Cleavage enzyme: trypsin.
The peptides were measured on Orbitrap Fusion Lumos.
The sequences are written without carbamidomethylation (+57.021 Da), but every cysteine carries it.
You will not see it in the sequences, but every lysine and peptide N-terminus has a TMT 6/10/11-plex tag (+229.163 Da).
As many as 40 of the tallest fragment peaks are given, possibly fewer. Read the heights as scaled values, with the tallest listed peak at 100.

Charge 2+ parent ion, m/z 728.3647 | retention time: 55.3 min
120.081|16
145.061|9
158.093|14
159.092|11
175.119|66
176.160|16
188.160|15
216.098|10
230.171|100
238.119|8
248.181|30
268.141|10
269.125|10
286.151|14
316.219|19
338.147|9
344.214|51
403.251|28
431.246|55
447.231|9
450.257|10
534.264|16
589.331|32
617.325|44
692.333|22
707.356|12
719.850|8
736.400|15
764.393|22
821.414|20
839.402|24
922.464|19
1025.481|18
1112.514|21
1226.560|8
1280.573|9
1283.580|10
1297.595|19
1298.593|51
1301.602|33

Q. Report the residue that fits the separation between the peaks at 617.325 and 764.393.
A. Observed 147.068, residue mass 147.068, matched to phenylalanine (F).

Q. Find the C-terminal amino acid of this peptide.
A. It is arginine (R).

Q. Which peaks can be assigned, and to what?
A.
y(1) +R	175.119
y(4) +GSQ	447.231
y(5) +S	534.264
y(7) +GT	692.333
y(8) +F	839.402
y(9) +W	1025.481
y(10) +S	1112.514
b(1) +N	344.214
b(2) +S	431.246
b(3) +W	617.325
b(4) +F	764.393
b(5) +G	821.414
b(6) +T	922.464
y(1)-NH3	158.093
y(2)-NH3	286.151
a(1)	316.219
a(2)	403.251
a(3)	589.331
a(4)	736.400
p-NH3++	719.850
int. SG	145.061
int. SQ	216.098
immonium F	120.081
immonium W	159.092
cleaved tag	230.171

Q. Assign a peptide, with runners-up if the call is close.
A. NSWFGTSGSQR
Reliability: very high